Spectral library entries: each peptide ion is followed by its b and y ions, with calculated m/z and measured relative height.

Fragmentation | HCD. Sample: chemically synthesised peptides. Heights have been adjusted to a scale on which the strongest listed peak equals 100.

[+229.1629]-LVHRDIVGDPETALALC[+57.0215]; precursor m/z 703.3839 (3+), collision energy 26
<pre>
• 179.048/58 [y1]
• 292.133/35 [y2]
• 363.170/7 [y3]
• 531.835/2 [b7^2]
• 617.859/21 [b9^2]
• 730.907/7 [b11^2]
• 781.430/14 [b12^2]
• 816.949/67 [b13^2]
• 873.491/40 [b14^2]
• 909.010/100 [b15^2]
• 965.552/21 [b16^2]
• 1234.711/2 [b9]
</pre>

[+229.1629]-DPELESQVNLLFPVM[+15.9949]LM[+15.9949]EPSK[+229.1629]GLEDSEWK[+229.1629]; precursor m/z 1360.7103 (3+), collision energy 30
<pre>
• 345.197/79 [b1]
• 376.276/29 [y1]
• 562.355/21 [y2]
• 571.292/21 [b3]
• 684.377/21 [b4]
• 775.435/7 [y9^2]
• 778.430/57 [y4]
• 813.419/43 [b5]
• 867.477/86 [y11^2]
• 893.457/14 [y5]
• 900.451/14 [b6]
• 931.999/14 [y12^2]
• 1005.516/7 [y13^2]
• 1022.499/7 [y6]
• 1028.510/29 [b7]
• 1062.058/7 [y14^2]
• 1127.578/50 [b8]
• 1135.583/14 [y7]
• 1192.605/29 [y8]
• 1233.637/100 [y17^2]
• 1241.621/29 [b9]
• 1307.171/57 [y18^2]
• 1354.705/64 [b10]
• 1363.713/14 [y19^2]
• 1467.789/64 [b11]
• 1477.276/7 [y21^2]
• 1614.858/57 [b12]
• 1733.947/21 [y11]
</pre>

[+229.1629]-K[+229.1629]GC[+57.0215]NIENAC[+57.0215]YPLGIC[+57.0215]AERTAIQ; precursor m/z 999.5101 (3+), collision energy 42
<pre>
• 147.076/6 [y1]
• 260.160/1 [y2]
• 294.218/3 [b1^2]
• 322.728/2 [b2^2]
• 402.744/12 [b3^2]
• 459.765/75 [b4^2]
• 516.307/30 [b5^2]
• 580.829/76 [b6^2]
• 587.428/19 [b1]
• 588.346/17 [y5]
• 637.850/100 [b7^2]
• 644.450/3 [b2]
• 664.853/4 [y12^2]
• 673.369/40 [b8^2]
• 717.389/4 [y6]
• 753.384/15 [b9^2]
• 788.426/9 [y7]
• 804.480/3 [b3]
• 834.916/2 [b10^2]
• 918.523/19 [b4]
• 948.457/14 [y8]
• 1031.607/7 [b5]
• 1061.541/5 [y9]
• 1118.562/24 [y10]
• 1160.650/8 [b6]
• 1231.646/9 [y11]
• 1274.693/8 [b7]
• 1328.699/37 [y12]
• 1345.730/5 [b8]
• 1491.762/4 [y13]
</pre>

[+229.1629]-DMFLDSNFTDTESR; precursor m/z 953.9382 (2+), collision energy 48
<pre>
• 175.119/29 [y1]
• 262.151/43 [y2]
• 345.197/100 [b1]
• 391.194/4 [y3]
• 476.238/32 [b2]
• 492.241/19 [y4]
• 607.268/2 [y5]
• 623.306/21 [b3]
• 736.390/5 [b4]
• 851.417/11 [b5]
• 938.449/2 [b6]
• 1052.492/1 [b7]
• 1056.459/2 [y9]
</pre>

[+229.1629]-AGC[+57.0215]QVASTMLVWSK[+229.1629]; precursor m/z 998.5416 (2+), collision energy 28
<pre>
• 301.207/20 [b1]
• 376.276/40 [y1]
• 463.308/49 [y2]
• 646.318/37 [b4]
• 649.387/100 [y3]
• 745.386/44 [b5]
• 748.456/31 [y4]
• 816.424/40 [b6]
• 903.456/17 [b7]
• 1093.628/23 [y7]
• 1135.544/23 [b9]
• 1180.660/31 [y8]
• 1248.628/37 [b10]
• 1251.697/43 [y9]
• 1347.696/54 [b11]
• 1350.765/23 [y10]
• 1533.776/25 [b12]
</pre>

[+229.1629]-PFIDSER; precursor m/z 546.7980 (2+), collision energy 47
<pre>
• 175.119/100 [y1]
• 304.162/7 [y2]
• 327.223/1 [b1]
• 391.194/78 [y3]
• 474.291/39 [b2]
• 506.221/6 [y4]
• 587.375/10 [b3]
• 619.305/4 [y5]
• 702.402/26 [b4]
• 766.373/4 [y6]
• 789.434/4 [b5]
</pre>

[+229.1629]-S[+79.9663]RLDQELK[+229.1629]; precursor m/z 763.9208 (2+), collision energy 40
<pre>
• 376.276/100 [y1]
• 489.360/70 [y2]
• 565.840/16 [y7^2]
• 618.402/17 [y3]
• 746.461/91 [y4]
• 861.488/18 [y5]
• 974.572/26 [y6]
</pre>

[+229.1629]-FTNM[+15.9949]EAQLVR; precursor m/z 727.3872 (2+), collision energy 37
<pre>
• 175.119/100 [y1]
• 274.187/11 [y2]
• 377.239/57 [b1]
• 387.271/12 [y3]
• 478.286/28 [b2]
• 515.330/8 [y4]
• 586.367/78 [y5]
• 592.329/45 [b3]
• 715.410/35 [y6]
• 739.365/11 [b4]
• 868.407/12 [b5]
• 939.444/14 [b6]
• 1067.503/14 [b7]
• 1077.536/6 [y9]
• 1180.587/5 [b8]
• 1279.655/3 [b9]
</pre>

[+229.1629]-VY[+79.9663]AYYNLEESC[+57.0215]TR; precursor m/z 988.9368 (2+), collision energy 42
<pre>
• 175.119/74 [y1]
• 276.167/27 [y2]
• 329.239/100 [b1]
• 436.197/14 [y3]
• 523.229/61 [y4]
• 572.268/65 [b2]
• 643.305/58 [b3]
• 652.272/47 [y5]
• 781.315/10 [y6]
• 806.369/62 [b4]
• 894.399/13 [y7]
• 969.432/23 [b5]
• 1008.441/14 [y8]
• 1083.475/35 [b6]
• 1171.505/13 [y9]
• 1405.605/8 [y11]
</pre>

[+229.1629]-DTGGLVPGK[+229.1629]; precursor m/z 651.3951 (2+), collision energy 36
<pre>
• 345.197/15 [b1]
• 376.276/9 [y1]
• 433.297/3 [y2]
• 446.245/5 [b2]
• 503.266/3 [b3]
• 530.350/100 [y3]
• 560.288/13 [b4]
• 629.418/15 [y4]
• 673.372/47 [b5]
• 742.502/2 [y5]
• 772.440/60 [b6]
• 799.524/3 [y6]
• 856.545/6 [y7]
• 957.593/9 [y8]
</pre>

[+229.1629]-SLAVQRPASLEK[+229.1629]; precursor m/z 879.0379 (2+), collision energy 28
<pre>
• 317.202/32 [b1]
• 376.276/69 [y1]
• 430.286/32 [b2]
• 442.779/3 [b6^2]
• 501.323/51 [b3]
• 505.318/17 [y2]
• 515.316/6 [y7^2]
• 570.340/2 [b9^2]
• 579.346/7 [y8^2]
• 600.392/38 [b4]
• 618.402/11 [y3]
• 626.882/3 [b10^2]
• 628.880/5 [y9^2]
• 664.398/6 [y10^2]
• 691.404/19 [b11^2]
• 705.434/13 [y4]
• 720.940/7 [y11^2]
• 728.450/24 [b5]
• 776.472/5 [y5]
• 873.524/100 [y6]
• 884.552/39 [b6]
• 1029.625/6 [y7]
• 1052.641/3 [b8]
• 1139.673/6 [b9]
• 1157.684/11 [y8]
• 1252.757/8 [b10]
• 1256.752/16 [y9]
• 1327.790/17 [y10]
• 1381.800/40 [b11]
• 1440.874/13 [y11]
</pre>

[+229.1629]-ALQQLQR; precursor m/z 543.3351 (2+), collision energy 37
<pre>
• 175.119/100 [y1]
• 301.207/19 [b1]
• 303.178/7 [y2]
• 414.291/22 [b2]
• 416.262/4 [y3]
• 542.350/33 [b3]
• 544.320/5 [y4]
• 670.409/52 [b4]
• 672.379/11 [y5]
• 783.493/23 [b5]
• 785.463/18 [y6]
• 911.551/13 [b6]
</pre>